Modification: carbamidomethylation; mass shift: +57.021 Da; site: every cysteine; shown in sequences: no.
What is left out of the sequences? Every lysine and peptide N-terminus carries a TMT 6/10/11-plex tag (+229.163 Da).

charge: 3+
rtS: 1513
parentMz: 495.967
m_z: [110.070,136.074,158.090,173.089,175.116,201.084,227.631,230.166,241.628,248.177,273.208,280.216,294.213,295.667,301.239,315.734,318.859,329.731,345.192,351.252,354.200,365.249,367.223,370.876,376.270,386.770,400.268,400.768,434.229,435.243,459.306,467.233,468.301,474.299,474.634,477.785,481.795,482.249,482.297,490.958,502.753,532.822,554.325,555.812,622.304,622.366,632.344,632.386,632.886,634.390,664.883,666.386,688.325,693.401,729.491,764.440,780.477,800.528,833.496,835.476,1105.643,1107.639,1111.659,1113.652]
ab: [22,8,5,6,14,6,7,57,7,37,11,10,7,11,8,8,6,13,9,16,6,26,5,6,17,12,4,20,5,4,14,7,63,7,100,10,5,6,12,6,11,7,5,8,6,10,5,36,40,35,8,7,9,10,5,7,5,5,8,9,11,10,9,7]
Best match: KAAAYM(ox)K 0.90
Chemical formula: C59[13C]12H119N12[15N]3O16S | Calculated mass: 1484.8994 Da | Bonds covered: 6 of 6 | Protein: Protein phosphatase 1 regulatory subunit 21 (Ppp1r21, Q3TDD9) | Position in protein: 523-529 | Species: Mus musculus | Neutral mass: 1484.879 Da | Order taken from the database: none
Peak annotations:
- y1, 376.270
- b1++, 294.213
- b2++, 329.731
- b3, 729.491
- b3++, 365.249
- b4, 800.528
- b4++, 400.768
- b5++, 482.297
- b6++, 555.812
- y2-CH4SO, 459.306
- y3-CH4SO, 622.366
- y4-CH4SO, 693.401
- y5-CH4SO, 764.440
- y6-CH4SO, 835.476
- precursor-CH4SO+++, 474.634
- Imm-Y, 136.074
- tag ion, 230.166

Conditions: Source organism: Mus musculus. Experimental condition: run type: fraction series; material: striatum; mixed conditions: vehicle + L-dopa and sitagliptin + L-dopa; fraction: fraction 01. Protease: trypsin. Peptides were fragmented with HCD and the spectra were recorded on Orbitrap Exploris 240.